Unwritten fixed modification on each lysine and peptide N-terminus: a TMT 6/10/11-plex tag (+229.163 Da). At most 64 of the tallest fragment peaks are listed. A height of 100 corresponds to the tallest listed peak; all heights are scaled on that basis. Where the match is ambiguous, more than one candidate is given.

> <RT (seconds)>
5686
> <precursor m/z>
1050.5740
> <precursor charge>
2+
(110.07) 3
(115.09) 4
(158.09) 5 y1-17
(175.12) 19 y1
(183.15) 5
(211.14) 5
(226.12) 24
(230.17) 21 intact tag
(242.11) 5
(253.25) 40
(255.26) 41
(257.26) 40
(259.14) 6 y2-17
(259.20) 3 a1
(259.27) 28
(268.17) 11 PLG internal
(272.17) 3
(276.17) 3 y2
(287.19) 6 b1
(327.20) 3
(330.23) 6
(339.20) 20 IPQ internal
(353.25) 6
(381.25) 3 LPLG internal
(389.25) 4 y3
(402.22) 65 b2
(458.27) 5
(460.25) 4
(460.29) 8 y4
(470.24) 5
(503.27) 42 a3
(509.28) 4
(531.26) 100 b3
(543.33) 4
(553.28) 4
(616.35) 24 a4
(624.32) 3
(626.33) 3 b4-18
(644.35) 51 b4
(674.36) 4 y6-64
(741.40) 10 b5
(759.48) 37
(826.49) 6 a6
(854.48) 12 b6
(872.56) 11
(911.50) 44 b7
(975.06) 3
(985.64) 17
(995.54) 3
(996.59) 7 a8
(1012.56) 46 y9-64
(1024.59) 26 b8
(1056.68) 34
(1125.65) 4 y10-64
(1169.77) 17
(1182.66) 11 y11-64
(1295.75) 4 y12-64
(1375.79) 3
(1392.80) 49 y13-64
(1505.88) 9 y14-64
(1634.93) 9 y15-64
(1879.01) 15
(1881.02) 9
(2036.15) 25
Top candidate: GDELPLGIPQLM(ox)MALTR (0.55); GDELPLGIPQLMM(ox)ALTR (0.40)
The fragments leave the site open.
Precursor neutral mass: 2099.133 Da

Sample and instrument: The sample under study is from Lathyrus oleraceus subsp. oleraceus. Experimental condition: material: seed protein isolate. Digestion of the proteins employed trypsin. The spectra were recorded on Q Exactive.